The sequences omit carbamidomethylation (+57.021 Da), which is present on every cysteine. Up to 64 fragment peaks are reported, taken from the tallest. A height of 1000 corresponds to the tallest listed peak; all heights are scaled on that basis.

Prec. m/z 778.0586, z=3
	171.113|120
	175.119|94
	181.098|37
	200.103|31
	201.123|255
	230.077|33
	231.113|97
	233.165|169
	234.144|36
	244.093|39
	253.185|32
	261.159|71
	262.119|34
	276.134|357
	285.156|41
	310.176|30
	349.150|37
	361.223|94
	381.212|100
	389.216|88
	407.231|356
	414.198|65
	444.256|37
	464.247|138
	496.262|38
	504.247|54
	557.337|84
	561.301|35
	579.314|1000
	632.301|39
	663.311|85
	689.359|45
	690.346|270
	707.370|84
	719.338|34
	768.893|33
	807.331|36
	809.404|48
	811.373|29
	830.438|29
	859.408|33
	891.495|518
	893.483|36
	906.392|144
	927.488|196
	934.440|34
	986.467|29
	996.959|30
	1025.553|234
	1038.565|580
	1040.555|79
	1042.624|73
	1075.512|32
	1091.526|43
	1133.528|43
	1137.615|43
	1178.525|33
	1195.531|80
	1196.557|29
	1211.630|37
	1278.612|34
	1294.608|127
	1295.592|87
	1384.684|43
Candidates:
  GAFIDQSQSFNVFIAQPTFSK [firm]
Modifications: none | Formula: C108H158N26O32 | Error: +0.2 ppm | Matched intensity: 60% | Protein match: Ribonucleoside-diphosphate reductase (NEMVEDRAFT_v1g158066, A7RFW8) | Protein positions: 712-732 | Protein's organism: Nematostella vectensis | Stretches of unproven order: G1-F3, Q8-S9, F10-N11, I14-A15, P17-T18, S20-K21
Assigned peaks: 200.103 internal AQ, 233.165 internal FI-28, 234.144 y2, 244.093 internal DQ, 261.159 internal FI, 262.119 internal FN, 276.134 b3, 349.150 internal SFN, 361.223 a4, 381.212 y3, 389.216 b4, 464.247 y4-18, 504.247 b5, 561.301 y5-18, 579.314 y5, 632.301 b6, 689.359 y6-18, 690.346 y6-17, 707.370 y6, 719.338 b7, 891.495 y8, 934.440 b9, 1038.565 y9, 1137.615 y10, 1178.525 b11-17, 1195.531 b11, 1294.608 b12

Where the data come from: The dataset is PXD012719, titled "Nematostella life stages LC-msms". The origin of the sample is Nematostella vectensis. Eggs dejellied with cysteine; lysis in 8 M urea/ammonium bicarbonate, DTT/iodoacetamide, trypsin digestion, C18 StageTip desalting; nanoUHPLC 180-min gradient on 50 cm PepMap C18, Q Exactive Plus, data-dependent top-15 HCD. Digest: trypsin. These are deconvoluted peaks, so an ion of higher charge, the precursor included, can appear at its 1+ m/z.